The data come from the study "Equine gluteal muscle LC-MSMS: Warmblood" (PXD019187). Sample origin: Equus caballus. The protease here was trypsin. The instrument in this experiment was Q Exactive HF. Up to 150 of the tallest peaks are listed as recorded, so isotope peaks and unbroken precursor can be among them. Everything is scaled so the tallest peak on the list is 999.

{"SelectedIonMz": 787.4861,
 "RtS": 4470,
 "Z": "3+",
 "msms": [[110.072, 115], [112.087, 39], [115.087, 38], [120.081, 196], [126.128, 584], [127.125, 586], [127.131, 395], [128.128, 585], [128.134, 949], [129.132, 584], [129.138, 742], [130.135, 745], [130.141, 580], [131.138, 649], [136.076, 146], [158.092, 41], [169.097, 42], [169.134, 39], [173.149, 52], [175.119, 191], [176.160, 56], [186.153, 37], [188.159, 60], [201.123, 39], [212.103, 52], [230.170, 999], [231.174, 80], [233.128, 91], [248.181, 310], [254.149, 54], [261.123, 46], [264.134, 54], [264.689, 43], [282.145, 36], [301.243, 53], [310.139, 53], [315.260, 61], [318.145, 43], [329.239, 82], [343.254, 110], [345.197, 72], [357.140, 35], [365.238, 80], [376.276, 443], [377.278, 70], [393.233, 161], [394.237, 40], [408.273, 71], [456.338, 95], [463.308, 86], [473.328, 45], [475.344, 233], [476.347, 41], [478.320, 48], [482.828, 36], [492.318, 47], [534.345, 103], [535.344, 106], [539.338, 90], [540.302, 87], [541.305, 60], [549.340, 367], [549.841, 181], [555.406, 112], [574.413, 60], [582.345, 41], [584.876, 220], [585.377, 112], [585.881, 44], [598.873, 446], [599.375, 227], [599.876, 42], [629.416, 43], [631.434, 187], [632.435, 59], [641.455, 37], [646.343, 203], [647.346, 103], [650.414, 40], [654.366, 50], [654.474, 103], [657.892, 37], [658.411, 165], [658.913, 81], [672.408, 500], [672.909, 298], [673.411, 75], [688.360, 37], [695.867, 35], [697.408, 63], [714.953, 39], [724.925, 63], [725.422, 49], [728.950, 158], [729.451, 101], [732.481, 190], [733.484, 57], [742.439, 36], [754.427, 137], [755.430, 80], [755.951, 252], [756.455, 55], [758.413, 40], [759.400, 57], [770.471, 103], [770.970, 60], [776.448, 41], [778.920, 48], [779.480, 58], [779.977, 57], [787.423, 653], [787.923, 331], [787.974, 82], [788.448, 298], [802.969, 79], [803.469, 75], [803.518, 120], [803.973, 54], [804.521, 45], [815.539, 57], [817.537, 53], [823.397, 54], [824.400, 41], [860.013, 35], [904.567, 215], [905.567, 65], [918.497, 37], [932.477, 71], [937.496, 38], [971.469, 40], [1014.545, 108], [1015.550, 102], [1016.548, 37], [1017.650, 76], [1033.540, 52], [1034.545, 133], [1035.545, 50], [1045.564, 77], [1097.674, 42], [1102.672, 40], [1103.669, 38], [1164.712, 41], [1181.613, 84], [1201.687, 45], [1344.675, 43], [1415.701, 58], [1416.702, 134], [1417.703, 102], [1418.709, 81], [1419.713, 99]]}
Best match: [+229.1629]-DIK[+229.1629]PANVFITATGVVK[+229.1629] (prob. 99%)
PTMs: a TMT 6/10/11-plex tag on the N-terminus, a TMT 6/10/11-plex tag on K3 and a TMT 6/10/11-plex tag on K16
Elemental formula: C101[13C]12H189N22[15N]3O28
Bond coverage: 13 of 15
From protein: NEK6-subfamily protein kinase (NEK7, A0A9L0SN37)
Species: Equus caballus
Measured neutral mass: 2359.436 Da
Order not shown by the fragments: I2-K3, P4-A5
Explained peaks: 120.081 Imm-F, 126.128 reporter, 127.125 reporter, 127.131 reporter, 128.128 reporter, 128.134 reporter, 129.132 reporter, 129.138 reporter, 130.135 reporter, 130.141 reporter, 131.138 reporter, 230.170 tag ion, 231.174 tag ion iso1, 345.197 b1, 376.276 y1, 377.278 y1 iso1, 408.273 b3++, 475.344 y2, 476.347 y2 iso1, 492.318 b5++, 549.340 b6++, 549.841 b6++ iso1, 574.413 y3, 598.873 b7++, 599.375 b7++ iso1, 599.876 b7++ iso2, 631.434 y4, 632.435 y4 iso1, 672.408 b8++, 672.909 b8++ iso1, 673.411 b8++ iso2, 728.950 b9++, 729.451 b9++ iso1, 732.481 y5, 733.484 y5 iso1, 770.471 b10-H2O++, 770.970 b10-H2O++ iso1, 779.480 b10++, 779.977 b10++ iso1, 803.518 y6, 804.521 y6 iso1, 815.539 b3, 904.567 y7, 905.567 y7 iso1, 1017.650 y8, 1097.674 b6, 1164.712 y9